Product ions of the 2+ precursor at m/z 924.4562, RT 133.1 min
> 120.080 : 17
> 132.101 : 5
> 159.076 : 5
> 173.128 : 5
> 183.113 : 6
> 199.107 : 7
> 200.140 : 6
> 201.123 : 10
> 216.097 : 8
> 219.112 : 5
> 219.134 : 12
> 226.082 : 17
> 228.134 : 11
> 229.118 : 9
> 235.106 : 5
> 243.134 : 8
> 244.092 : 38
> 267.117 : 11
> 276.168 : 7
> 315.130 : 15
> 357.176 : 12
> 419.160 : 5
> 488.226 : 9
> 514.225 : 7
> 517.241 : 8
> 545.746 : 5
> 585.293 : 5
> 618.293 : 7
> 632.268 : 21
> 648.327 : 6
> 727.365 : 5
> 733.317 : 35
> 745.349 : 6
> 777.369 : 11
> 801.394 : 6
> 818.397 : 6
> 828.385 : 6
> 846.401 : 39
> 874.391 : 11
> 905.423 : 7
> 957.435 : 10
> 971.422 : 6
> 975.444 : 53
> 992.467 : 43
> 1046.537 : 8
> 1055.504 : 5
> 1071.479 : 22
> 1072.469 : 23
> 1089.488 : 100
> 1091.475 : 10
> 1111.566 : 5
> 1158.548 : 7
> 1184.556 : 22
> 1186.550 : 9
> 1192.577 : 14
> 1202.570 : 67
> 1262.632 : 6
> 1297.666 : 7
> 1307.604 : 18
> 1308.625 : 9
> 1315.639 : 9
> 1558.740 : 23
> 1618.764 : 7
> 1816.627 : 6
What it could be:
- TPGFSGADLENLLNEASL - very high, 99%
Formula: C80H126N20O30
Mass error: +1.6 ppm
Matched intensity: 65%
Bond coverage: 10 of 17
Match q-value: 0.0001
Measured neutral mass: 1846.898 Da
Specificity: one end was not made by the enzyme
Residues whose order the peaks leave open: T1-P2, G3-A7, L13-E15
What each peak is:
  132.101 y1
  219.134 y2
  199.107 b2
  618.293 b7
  733.317 b8
  846.401 b9
  975.444 b10
  1089.488 b11
  1202.570 b12
  1558.740 b15
  201.123 y2-H2O
  828.385 b9-H2O
  957.435 b10-H2O
  1071.479 b11-H2O
  1072.469 b11-NH3
  1184.556 b12-H2O
  228.134 a3
  159.076 internal-AS
  216.097 internal-SGA
  226.082 internal-EN-H2O
  229.118 internal-DL
  235.106 internal-FS
  243.134 internal-LE
  244.092 internal-EN
  315.130 internal-NEA
  357.176 internal-LEN
  517.241 internal-PGFSGA
  120.080 F immonium

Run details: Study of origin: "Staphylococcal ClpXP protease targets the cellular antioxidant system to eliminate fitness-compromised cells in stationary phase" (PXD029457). The material is from Staphylococcus aureus. enzyme=trypsin. Instrument = Orbitrap Fusion Lumos.